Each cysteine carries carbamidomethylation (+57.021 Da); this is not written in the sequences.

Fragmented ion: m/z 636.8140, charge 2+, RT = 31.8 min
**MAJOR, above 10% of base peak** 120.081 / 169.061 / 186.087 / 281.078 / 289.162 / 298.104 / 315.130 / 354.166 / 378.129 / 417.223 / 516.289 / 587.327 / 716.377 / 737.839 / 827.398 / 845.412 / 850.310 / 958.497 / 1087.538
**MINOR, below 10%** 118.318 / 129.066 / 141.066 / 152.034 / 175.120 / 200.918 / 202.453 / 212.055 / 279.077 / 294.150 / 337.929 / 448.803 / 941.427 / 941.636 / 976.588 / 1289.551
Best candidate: GQELEEAVQNR (0.99)
Formula: C51H85N17O21 | Monoisotopic mass: 1271.6106 Da | Taxon: Homo sapiens | Stretches of unproven order: G1-Q2
Fragment matches: b2-17 169.06 | y1 175.12 | b2 186.09 | y2 289.16 | b3-17 298.10 | b3 315.13 | y3 417.22 | y4 516.29 | y5 587.33 | y7-18 827.40 | y7 845.41 | y8 958.50 | y9 1087.54

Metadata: In terms of species, the sample is from Homo sapiens. Fragmentation mode: HCD.